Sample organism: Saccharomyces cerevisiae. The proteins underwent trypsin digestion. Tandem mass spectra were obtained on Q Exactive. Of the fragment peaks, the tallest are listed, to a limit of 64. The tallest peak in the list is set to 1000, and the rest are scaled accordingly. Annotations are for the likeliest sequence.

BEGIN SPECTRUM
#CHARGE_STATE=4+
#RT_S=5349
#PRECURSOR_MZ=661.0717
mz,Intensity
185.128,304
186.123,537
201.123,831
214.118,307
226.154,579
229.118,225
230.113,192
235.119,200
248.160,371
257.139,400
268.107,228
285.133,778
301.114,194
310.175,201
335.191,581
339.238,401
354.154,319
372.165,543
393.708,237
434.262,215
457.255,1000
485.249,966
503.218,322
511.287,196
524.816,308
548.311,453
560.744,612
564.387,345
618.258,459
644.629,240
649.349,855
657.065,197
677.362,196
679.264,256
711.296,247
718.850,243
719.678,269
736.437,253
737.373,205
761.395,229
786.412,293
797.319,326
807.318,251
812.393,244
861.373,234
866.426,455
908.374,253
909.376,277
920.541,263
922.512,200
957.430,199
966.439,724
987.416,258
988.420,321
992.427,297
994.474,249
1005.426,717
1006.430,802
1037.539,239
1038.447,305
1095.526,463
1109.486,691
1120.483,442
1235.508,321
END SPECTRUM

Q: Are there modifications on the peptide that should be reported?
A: Reportable modification: yes; deamidation on N13 and methylthio (MMTS) blocking on C17.

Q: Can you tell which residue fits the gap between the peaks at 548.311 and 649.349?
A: For a gap of 101.038, the match is threonine (T), with residue mass 101.048.

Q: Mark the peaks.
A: {"186.123": "int KG", "201.123": "b2", "214.118": "int NV", "226.154": "int PK", "235.119": "int HP", "248.160": "y2", "257.139": "int FH-28", "285.133": "int FH", "301.114": "int N[Deamidated]GAG", "335.191": "y3", "339.238": "int KPL", "354.154": "int SFH-18", "372.165": "int SFH", "393.708": "y7(2+)", "434.262": "y4", "457.255": "a4", "485.249": "b4", "511.287": "int PLKGD", "524.816": "b9(2+)", "548.311": "y5", "560.744": "y11(2+)", "564.387": "int PKPLK", "618.258": "y12(2+)", "644.629": "y18(3+)", "649.349": "y6", "711.296": "y13(2+)", "719.678": "y20(3+)", "761.395": "b13(2+)", "786.412": "y7", "797.319": "y15(2+)", "861.373": "y16(2+)", "920.541": "b8", "957.430": "y18-18(2+)", "966.439": "y18(2+)", "992.427": "y9", "1120.483": "y11", "1235.508": "y12"}

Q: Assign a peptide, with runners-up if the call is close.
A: ISFHPKPLKGDWN[Deamidated]GAGC[Methylthio]HTNVSTK 0.99

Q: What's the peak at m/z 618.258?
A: You are looking at y12(2+) at m/z 618.258, which corresponds to the last 12 residues (NGAGCHTNVSTK), charge 2+.

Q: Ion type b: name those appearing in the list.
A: b2, b4, b8, b9 and b13.